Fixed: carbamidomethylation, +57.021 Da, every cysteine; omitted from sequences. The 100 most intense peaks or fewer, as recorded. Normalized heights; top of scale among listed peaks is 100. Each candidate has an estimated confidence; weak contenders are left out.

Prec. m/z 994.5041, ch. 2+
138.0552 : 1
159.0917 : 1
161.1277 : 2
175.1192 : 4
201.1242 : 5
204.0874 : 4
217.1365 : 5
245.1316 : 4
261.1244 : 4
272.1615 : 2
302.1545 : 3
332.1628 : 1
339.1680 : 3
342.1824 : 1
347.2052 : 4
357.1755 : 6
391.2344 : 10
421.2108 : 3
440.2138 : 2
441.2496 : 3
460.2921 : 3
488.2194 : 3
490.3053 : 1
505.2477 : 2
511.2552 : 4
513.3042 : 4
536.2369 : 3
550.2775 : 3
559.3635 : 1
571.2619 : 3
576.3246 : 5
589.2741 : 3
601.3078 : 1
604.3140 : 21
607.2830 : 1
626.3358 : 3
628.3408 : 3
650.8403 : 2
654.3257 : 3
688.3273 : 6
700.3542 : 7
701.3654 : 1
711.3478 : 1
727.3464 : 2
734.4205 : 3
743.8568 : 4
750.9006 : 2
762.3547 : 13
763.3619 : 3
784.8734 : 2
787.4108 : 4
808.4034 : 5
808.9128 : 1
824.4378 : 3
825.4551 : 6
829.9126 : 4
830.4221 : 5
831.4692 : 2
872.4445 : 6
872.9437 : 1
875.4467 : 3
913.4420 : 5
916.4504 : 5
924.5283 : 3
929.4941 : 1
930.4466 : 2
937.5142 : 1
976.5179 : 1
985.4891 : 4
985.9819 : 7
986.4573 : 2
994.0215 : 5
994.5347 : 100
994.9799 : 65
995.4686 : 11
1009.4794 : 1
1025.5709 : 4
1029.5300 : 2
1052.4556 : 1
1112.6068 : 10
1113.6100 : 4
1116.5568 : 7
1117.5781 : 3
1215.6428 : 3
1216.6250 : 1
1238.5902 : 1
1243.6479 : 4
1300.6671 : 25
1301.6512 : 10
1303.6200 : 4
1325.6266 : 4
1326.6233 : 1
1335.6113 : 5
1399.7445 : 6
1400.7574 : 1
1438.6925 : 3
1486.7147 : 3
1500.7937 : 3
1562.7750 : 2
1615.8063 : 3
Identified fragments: 175.1192 y1; 347.2052 y3; 460.2921 y4; 559.3635 y5; 825.4551 y7; 924.5283 y8; 1025.5709 y9; 1112.6068 y10; 1243.6479 y11; 1300.6671 y12; 650.8403 y12 2+; 1399.7445 y13; 1500.7937 y14; 750.9006 y14 2+; 1615.8063 y15; 808.4034 y15 2+; 872.4445 y17 2+; 245.1316 b2; 302.1545 b3; 488.2194 b5; 589.2741 b6; 688.3273 b7; 571.2619 b6-H2O; 727.3464 b8-H2O; 217.1365 a2; 985.4891 precursor-H2O 2+; 985.9819 precursor-NH3 2+; 357.1755 int LGAD; 872.9437 y17 2+ isotope; 1113.6100 y10 isotope; 1400.7574 y13 isotope
Best match: MLGADTVGMSTVHEVITAR
Match probability: 0.99
Modifications: none
Formula: C83H142N24O28S2
Share of listed intensity explained: 26%
Bond coverage: 15 of 18
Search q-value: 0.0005
Protein: Purine nucleoside phosphorylase (PSYICH_LOCUS2166, A0A9P0CKA0)
Species: Psylliodes chrysocephalus
Measured neutral mass: 1986.994 Da

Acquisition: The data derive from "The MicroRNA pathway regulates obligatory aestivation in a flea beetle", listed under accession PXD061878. Taxonomy: Psylliodes chrysocephalus. Experimental condition: material: whole body, adult females (pool of 4). The enzyme used for digestion was trypsin. Data were collected with HCD fragmentation on Q Exactive.